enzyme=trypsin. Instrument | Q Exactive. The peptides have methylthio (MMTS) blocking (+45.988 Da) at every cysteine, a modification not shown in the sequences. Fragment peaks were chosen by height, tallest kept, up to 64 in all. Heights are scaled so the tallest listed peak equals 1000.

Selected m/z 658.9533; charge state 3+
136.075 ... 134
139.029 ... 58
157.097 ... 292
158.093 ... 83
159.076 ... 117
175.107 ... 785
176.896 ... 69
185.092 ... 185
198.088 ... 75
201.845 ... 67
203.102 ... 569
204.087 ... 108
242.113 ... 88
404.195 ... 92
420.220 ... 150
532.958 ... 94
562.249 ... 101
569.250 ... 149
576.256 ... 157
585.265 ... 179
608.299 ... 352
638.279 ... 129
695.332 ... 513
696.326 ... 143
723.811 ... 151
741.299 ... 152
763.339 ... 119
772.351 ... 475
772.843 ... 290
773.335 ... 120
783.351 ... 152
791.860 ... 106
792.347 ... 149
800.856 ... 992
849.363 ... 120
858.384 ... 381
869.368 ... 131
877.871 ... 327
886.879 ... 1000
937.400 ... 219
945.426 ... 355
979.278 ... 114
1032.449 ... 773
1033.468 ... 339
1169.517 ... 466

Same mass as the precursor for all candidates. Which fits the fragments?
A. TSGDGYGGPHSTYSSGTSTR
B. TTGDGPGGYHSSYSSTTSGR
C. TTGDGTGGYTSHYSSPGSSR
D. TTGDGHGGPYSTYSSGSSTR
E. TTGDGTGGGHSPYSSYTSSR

TTGDGPGGYHSSYSSTTSGR, candidate B.

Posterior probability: 99%
Assigned peaks: {"y4": 420.220, "y6 +ST": 608.299, "y7 +S": 695.332, "y8 +Y": 858.384, "y9 +S": 945.426, "y10 +S": 1032.449, "y11 +H": 1169.517, "y11^2": 585.265, "y14^2 +GGY": 723.811, "y15^2 +P": 772.351, "y16^2 +G": 800.856, "y18^2 +GD": 886.879, "y19^2 +T": 937.400, "b2 +TT": 203.102, "y1-NH3": 158.093, "y11-H2O^2": 576.256, "y15-H2O^2": 763.339, "y16-NH3^2": 792.347, "y17-H2O^2": 849.363, "y18-H2O^2": 877.871, "b2-H2O": 185.092, "b3-H2O": 242.113, "a2": 175.107, "internal-TG": 159.076, "imm(Y)": 136.075}